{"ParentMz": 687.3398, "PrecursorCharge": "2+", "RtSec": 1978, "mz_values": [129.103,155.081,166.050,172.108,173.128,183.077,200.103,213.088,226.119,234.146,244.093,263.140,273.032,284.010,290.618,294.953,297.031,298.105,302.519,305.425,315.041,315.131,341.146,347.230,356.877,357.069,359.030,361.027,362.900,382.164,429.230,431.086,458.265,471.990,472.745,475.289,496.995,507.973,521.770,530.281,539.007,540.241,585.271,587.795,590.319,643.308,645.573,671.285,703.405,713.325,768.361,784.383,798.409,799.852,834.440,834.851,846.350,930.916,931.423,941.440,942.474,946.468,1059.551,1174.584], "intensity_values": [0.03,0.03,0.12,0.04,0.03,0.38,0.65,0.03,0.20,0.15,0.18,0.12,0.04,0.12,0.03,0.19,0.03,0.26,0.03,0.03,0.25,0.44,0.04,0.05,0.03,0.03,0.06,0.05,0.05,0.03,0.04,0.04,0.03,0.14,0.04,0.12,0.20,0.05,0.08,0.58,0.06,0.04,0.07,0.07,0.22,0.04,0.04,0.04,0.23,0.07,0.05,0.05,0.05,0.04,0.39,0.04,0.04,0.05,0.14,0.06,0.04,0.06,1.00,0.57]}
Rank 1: AQDPQMLDQLSK
Chance of being right: 99%
Modified residues: none
Elemental formula: C57H96N16O21S
Intensity explained: 70%
Backbone bonds with an ion: 8 of 11
Protein: LIM domain-binding protein 1 (LDB1, Q86U70)
Protein positions: 217-228
Species: Homo sapiens
Precursor neutral mass: 1372.665 Da
Stretches of unproven order: A1-Q2, P4-Q5, S11-K12
Interpreted peaks: 234.146 y2, 347.230 y3, 475.289 y4, 590.319 y5, 703.405 y6, 834.440 y7, 1059.551 y9, 530.281 y9++, 1174.584 y10, 587.795 y10++, 200.103 b2, 315.131 b3, 540.241 b5, 671.285 b6, 129.103 y1-H2O, 458.265 y4-NH3, 472.745 y8-H2O++, 521.770 y9-NH3++, 643.308 y11-NH3++, 183.077 b2-NH3, 298.105 b3-NH3, 172.108 a2, 213.088 int DP, 226.119 int PQ, 244.093 int QD, 341.146 int QDP, 585.271 int PQMLD

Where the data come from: Sample: Homo sapiens. Peptides were fragmented with HCD.